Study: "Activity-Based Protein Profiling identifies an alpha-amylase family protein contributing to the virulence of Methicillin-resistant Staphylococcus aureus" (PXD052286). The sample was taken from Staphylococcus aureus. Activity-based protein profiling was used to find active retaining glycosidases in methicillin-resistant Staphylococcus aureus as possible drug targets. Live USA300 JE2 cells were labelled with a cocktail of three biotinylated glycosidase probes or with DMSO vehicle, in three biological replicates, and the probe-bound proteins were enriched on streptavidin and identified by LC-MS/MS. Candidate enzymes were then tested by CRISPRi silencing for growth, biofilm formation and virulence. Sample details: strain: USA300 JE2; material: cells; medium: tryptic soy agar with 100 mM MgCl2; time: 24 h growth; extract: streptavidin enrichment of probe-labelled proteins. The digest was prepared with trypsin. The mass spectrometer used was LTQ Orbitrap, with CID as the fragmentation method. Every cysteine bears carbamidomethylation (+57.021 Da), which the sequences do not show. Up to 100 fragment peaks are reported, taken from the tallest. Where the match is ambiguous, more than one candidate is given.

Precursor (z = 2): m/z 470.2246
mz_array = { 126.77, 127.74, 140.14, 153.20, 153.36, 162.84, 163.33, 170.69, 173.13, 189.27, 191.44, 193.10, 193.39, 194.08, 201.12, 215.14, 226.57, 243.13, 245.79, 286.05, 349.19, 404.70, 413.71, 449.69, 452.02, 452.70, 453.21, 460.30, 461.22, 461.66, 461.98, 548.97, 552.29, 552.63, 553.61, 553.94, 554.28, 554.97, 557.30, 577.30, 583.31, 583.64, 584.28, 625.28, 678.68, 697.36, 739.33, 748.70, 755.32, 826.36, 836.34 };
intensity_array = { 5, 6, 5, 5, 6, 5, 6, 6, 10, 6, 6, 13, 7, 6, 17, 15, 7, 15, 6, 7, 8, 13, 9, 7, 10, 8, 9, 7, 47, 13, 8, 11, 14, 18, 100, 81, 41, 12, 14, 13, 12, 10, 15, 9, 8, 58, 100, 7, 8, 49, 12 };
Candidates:
1. LSNEDAYK [high]
Formula: C40H62N10O16; Calculated mass: 938.4345 Da; Mass error: +0.1 ppm; Matched intensity: 26%; Backbone bonds with an ion: 3 of 7
Marked peaks:
a2: 173.13
b2: 201.12
precursor-H2O²⁺: 461.22
y5: 625.28
y6: 739.33
y7: 826.36